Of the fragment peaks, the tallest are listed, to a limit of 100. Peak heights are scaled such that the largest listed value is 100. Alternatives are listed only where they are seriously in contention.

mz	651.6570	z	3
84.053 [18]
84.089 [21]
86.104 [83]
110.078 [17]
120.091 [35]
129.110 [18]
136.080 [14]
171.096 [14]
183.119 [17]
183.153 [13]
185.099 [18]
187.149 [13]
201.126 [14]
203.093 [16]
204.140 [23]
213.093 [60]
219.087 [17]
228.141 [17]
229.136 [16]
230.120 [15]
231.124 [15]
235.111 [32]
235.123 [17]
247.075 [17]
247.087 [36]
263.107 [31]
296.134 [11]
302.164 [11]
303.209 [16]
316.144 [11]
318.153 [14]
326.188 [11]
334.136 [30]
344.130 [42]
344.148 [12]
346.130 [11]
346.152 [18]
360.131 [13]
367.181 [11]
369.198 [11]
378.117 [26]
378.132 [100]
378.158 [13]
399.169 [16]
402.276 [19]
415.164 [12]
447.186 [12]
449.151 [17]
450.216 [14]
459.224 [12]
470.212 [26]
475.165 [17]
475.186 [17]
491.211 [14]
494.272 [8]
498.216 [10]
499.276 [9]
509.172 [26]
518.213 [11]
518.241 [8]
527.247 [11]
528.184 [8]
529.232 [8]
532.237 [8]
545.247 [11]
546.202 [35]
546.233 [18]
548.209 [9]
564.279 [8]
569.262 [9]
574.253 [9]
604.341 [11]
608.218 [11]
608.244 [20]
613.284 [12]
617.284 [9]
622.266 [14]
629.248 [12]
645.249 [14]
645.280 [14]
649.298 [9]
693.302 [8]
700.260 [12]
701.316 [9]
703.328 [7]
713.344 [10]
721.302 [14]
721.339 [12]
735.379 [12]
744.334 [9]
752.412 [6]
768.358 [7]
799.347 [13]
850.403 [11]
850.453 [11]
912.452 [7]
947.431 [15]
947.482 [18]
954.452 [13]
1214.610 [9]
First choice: IDFDMVIATPDMMAVVGK (confidence 0.90)
Formula: C86H141N19O26S3
Monoisotopic mass: 1951.9457 Da
Error: +1.8 ppm
Bonds covered: 7 of 17
From protein: Large ribosomal subunit protein uL1 (rplA, P56029)
Residues: 110-127
Taxon: Helicobacter pylori
Fragment annotation:
a(2)	201.126
y(4)	402.276
b(4)	491.211
y(6)	604.341
b(5)	622.266
y(7)	735.379
y(8)	850.403
y(9)	947.482
y(12)-H2O	1214.610

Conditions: The enzyme used for digestion was trypsin.